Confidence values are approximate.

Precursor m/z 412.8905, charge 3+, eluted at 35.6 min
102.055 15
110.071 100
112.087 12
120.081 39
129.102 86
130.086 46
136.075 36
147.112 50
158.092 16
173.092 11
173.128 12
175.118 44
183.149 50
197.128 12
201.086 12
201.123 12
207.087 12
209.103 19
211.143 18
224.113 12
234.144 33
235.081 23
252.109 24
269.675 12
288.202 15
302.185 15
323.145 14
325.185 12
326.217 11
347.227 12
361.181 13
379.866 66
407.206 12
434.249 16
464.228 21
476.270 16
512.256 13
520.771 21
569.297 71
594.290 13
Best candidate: VPLNHAEELSK (confidence 99%)
Mods: none
Elemental formula: C54H89N15O18
Theoretical neutral mass: 1235.6510 Da
Precursor error: -1.1 ppm
Matched intensity: 57%
Bond coverage: 8 of 10
Residues the ladder does not order: H5-E7
Identified fragments: [(110.071, "immonium H"), (129.102, "y1-H2O"), (569.297, "y10^2"), (379.866, "y10^3"), (147.112, "y1"), (130.086, "y1-NH3"), (234.144, "y2"), (520.771, "y9^2"), (464.228, "y8^2"), (476.270, "y4"), (102.055, "immonium E"), (323.145, "int(NHA)"), (512.256, "y9-NH3^2"), (325.185, "int(PLN)"), (347.227, "y3"), (407.206, "y7^2"), (197.128, "b2")]

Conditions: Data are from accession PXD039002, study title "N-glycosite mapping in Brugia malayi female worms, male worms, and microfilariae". Species of origin: Brugia malayi. Experimental condition: material: microfilariae; time: microfilariae; treatment: PNGase F deglycosylation in 18O water; extract: total tryptic peptides (no enrichment). Proteolysis was carried out with trypsin. These are HCD spectra acquired on Q Exactive.